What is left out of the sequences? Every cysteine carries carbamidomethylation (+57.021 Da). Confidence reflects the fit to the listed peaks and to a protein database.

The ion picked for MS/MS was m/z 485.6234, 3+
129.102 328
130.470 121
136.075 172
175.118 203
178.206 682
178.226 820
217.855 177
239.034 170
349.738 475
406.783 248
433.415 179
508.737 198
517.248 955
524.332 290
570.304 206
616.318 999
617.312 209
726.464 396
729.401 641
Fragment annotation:
- 616.318: y5+
- 517.248: y4+
- 729.401: y6+
- 726.464: b5+
- 175.118: y1+
Top candidate: RLK(gg)TLLVNNNR (0.90)
Modified residues: a diglycine remnant of ubiquitin on K3; Chemical formula: C61H111N23O18; Theoretical neutral mass: 1453.8477 Da; Mass error: +0.4 ppm; Protein match: U2 small nuclear ribonucleoprotein A' (SNRPA1, P09661); Protein's organism: Homo sapiens

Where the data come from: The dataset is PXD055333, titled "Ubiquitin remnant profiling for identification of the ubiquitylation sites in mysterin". This one is from Homo sapiens. Protease: trypsin. Fragmentation: HCD; instrument: Orbitrap Fusion Lumos.